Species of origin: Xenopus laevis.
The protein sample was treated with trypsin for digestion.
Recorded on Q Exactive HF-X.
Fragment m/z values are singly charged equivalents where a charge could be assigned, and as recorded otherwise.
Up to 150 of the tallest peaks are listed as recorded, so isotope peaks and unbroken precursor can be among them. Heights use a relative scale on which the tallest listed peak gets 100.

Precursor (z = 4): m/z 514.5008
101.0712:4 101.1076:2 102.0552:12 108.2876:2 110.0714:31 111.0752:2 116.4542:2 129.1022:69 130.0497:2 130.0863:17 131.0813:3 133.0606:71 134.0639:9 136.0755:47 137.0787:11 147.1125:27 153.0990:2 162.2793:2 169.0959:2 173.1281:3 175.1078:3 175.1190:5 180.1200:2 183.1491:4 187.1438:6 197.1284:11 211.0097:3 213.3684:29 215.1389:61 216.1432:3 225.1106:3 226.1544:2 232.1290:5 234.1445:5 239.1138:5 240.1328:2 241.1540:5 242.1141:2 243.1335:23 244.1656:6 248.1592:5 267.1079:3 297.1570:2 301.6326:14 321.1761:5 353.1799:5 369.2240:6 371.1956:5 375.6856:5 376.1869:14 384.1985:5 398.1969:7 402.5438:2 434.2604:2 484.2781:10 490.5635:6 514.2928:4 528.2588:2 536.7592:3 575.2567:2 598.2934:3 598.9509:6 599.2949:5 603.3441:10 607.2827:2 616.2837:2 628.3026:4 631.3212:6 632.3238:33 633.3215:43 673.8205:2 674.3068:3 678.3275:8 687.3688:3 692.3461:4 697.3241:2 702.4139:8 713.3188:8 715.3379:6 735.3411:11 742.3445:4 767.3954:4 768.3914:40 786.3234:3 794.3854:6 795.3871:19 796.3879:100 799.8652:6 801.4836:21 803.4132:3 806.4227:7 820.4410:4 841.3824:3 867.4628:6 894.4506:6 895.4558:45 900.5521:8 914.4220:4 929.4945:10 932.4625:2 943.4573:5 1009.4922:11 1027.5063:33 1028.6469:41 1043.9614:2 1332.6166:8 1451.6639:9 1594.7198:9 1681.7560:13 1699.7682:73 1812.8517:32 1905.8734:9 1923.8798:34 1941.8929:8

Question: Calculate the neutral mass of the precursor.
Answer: A neutral mass of 2053.974 Da follows from (m/z − 1.00728) × 4.

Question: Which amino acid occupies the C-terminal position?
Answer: Lysine (K).

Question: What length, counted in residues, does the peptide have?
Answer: It has 17 residues.

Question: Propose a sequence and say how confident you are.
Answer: {"LELTEHTC(+57.02)QHKDELSSK": "99%"}

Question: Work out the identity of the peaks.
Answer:
m/z 101.0712: immonium Q
m/z 101.1076: immonium K
m/z 102.0552: immonium E
m/z 110.0714: immonium H
m/z 111.0752: immonium H isotope
m/z 129.1022: y1-H2O+
m/z 130.0863: y1-NH3+
m/z 147.1125: y1+
m/z 215.1389: a2+
m/z 216.1432: a2+ isotope
m/z 234.1445: y2+
m/z 243.1335: b2+
m/z 321.1761: y3+
m/z 353.1799: b6-H2O++
m/z 434.2604: y4+
m/z 490.5635: y12+++
m/z 607.2827: y10-H2O++
m/z 616.2837: y10++
m/z 678.3275: y6+
m/z 735.3411: y12++
m/z 799.8652: y13++
m/z 806.4227: y7+
m/z 841.3824: y14-H2O++
m/z 1332.6166: y11+
m/z 1451.6639: y12-H2O+
m/z 1681.7560: y14-H2O+
m/z 1699.7682: y14+
m/z 1812.8517: y15+
m/z 1923.8798: y16-H2O+
m/z 1941.8929: y16+

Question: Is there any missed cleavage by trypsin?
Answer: 1 (after K11).

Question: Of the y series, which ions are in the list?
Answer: y1, y2, y3, y4, y6, y7, y10, y11, y12, y13, y14, y15 and y16.

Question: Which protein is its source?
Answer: Albumin B (alb-b, P14872), residues 281 to 297; the same sequence is also encoded elsewhere (other genes: 2).